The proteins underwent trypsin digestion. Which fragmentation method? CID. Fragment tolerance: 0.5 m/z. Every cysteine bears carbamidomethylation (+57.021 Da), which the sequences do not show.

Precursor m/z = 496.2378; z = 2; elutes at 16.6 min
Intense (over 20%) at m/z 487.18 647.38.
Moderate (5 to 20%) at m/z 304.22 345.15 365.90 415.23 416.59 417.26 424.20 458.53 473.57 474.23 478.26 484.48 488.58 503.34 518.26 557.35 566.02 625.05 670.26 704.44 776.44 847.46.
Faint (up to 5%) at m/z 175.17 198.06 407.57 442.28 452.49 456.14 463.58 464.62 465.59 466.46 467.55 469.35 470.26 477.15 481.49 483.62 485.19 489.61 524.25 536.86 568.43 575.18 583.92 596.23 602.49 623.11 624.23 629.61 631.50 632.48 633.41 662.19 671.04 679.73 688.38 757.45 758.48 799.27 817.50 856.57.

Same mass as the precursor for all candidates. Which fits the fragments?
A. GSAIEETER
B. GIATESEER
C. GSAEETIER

GSAEETIER, listed as C.

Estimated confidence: high
Assigned peaks:
m/z 175.17: y1
m/z 198.06: b3-H2O
m/z 304.22: y2
m/z 345.15: b4
m/z 417.26: y3
m/z 424.20: y7²⁺
m/z 456.14: b5-H2O
m/z 474.23: b5
m/z 487.18: precursor-H2O²⁺
m/z 518.26: y4
m/z 557.35: b6-H2O
m/z 575.18: b6
m/z 647.38: y5
m/z 670.26: b7-H2O
m/z 688.38: b7
m/z 776.44: y6
m/z 817.50: b8
m/z 847.46: y7